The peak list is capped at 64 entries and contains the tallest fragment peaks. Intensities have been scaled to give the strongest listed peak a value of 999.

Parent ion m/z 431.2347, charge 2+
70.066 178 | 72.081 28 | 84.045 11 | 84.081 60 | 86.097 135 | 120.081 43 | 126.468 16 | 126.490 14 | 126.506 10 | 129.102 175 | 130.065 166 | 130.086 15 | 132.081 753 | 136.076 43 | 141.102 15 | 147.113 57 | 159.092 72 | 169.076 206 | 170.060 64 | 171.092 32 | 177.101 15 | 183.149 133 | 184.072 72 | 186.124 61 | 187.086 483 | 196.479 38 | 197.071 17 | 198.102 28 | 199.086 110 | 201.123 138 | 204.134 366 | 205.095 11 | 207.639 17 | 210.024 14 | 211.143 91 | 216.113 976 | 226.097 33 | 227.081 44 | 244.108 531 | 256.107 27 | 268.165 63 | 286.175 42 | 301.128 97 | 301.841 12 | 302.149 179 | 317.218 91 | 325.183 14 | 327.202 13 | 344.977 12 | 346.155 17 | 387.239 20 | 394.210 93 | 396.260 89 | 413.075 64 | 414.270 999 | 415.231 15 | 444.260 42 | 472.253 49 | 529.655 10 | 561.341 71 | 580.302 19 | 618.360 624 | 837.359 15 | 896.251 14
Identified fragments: 147.11 y1; 204.13 y2; 317.22 y3; 414.27 y4; 207.64 y4++; 561.34 y5; 618.36 y6; 244.11 b2; 301.13 b3; 129.10 y1-H2O; 130.09 y1-NH3; 186.12 y2-H2O; 396.26 y4-H2O; 394.21 y7-NH3++; 226.10 b2-H2O; 216.11 a2; 177.10 int(GF-CO); 183.15 int(PL-CO); 205.10 int(GF); 211.14 int(PL); 268.17 int(PLG); 302.15 int(GFP); 415.23 int(GFPL); 70.07 imm(P); 84.08 imm(K-NH3); 86.10 imm(L/I); 120.08 imm(F); 159.09 imm(W)
Suggested sequence: GWGFPLGK (99%)
PTMs: none
Chemical formula: C43H60N10O9
Theoretical neutral mass: 860.4545 Da
Precursor error: +0.4 ppm
Explained intensity: 66%
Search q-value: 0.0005
Protein's organism: Sordaria macrospora
Precursor neutral mass: 860.455 Da

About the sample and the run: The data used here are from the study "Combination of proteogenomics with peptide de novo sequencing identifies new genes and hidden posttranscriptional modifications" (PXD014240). The sample originates from Sordaria macrospora. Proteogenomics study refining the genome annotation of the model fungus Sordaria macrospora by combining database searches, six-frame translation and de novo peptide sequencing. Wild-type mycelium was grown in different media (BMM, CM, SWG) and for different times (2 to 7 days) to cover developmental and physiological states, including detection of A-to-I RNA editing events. Recorded for this sample: strain: R19027 (wild type); genotype: wild type; genome: PRJNA391581; material: mycelium; time: 7 days; medium: BMM liquid medium; method: trypsin digestion, pH 8. Cleavage enzyme: trypsin.